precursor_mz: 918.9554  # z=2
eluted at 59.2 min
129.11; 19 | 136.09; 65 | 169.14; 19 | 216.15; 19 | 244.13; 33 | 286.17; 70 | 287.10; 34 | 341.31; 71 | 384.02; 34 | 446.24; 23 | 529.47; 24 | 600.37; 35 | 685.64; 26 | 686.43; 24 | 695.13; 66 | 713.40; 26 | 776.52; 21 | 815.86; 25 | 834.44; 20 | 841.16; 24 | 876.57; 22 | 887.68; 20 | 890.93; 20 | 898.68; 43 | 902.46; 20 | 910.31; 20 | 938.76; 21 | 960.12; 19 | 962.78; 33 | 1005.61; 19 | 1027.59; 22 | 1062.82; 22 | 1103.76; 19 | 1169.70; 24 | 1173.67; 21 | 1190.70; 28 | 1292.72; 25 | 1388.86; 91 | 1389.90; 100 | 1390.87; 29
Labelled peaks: y1-H2O+ (129.11), Imm-Y (136.09), b2-H2O+ (169.14), y2+ (244.13), b3+ (286.17), y3+ (341.31), y5+ (529.47), y6+ (600.37), y13++ (695.13), y7+ (713.40), y14++ (776.52), y8+ (876.57), p-H2O++ (910.31), y9+ (1005.61), y11-NH3+ (1173.67), y11+ (1190.70), y13+ (1388.86)
Peptide: ADVYPTNAEYLATSPPK [confident]
Modifications: none
Calculated mass: 1835.8941 Da
Species: Toxoplasma gondii
Order not shown by the fragments: A1-V3, P5-T6, N7-A8, T13-S14, P16-K17

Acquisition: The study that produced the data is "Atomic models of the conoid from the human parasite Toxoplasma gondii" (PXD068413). Sampled organism(s): Toxoplasma gondii. Proteolytic enzyme: trypsin. Acquired on Orbitrap Eclipse. The fragment scans are low resolution (about ±0.5 m/z).